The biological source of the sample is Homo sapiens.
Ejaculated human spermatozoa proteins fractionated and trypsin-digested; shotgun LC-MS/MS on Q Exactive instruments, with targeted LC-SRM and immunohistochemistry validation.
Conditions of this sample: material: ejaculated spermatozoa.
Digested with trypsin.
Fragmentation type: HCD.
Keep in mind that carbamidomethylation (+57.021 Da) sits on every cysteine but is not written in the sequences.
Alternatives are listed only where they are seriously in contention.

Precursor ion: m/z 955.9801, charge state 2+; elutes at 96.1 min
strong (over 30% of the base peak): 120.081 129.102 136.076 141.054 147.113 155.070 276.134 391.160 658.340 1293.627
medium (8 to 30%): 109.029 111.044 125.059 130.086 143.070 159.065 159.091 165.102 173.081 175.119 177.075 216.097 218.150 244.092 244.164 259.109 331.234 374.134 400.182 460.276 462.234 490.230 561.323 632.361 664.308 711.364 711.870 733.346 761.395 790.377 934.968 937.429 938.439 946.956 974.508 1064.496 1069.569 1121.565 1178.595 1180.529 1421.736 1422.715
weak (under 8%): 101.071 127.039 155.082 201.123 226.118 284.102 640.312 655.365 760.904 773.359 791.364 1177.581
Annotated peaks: y(1)+ (147.113), y(2)+ (218.150), y(3)+ (331.234), y(4)+ (460.276), y(5)+ (561.323), y(6)+ (632.361), y(9)+ (974.508), y(10)+ (1121.565), y(11)+ (1178.595), y(12)+ (1293.627), y(13)+ (1421.736), y(13)++ (711.364), y(14)++ (760.904), b(2)+ (276.134), b(3)+ (391.160), b(4)+ (490.230), b(6)+ (733.346), b(7)+ (790.377), b(8)+ (937.429), b(10)+ (1180.529), b(11)++ (640.312), y(1)-H2O+ (129.102), y(1)-NH3+ (130.086), y(2)-NH3+ (201.123), b(2)-NH3+ (259.109), b(3)-NH3+ (374.134), b(7)-NH3+ (773.359), a(4)+ (462.234), p-H2O++ (946.956), internal QD-CO (216.097), internal QD (244.092), imm(Q) (101.071), imm(F) (120.081), y(13)++ 13C (711.870), b(8)+ 13C (938.439)
Matches:
- FQDVKDGFENVATELAK (0.99)
PTMs: none; Calculated monoisotopic mass: 1909.9422 Da; Bonds covered: 14 of 16; Protein: Leucine-rich repeat and coiled-coil domain-containing protein 1 (LRRCC1, Q9C099); Measured neutral mass: 1909.946 Da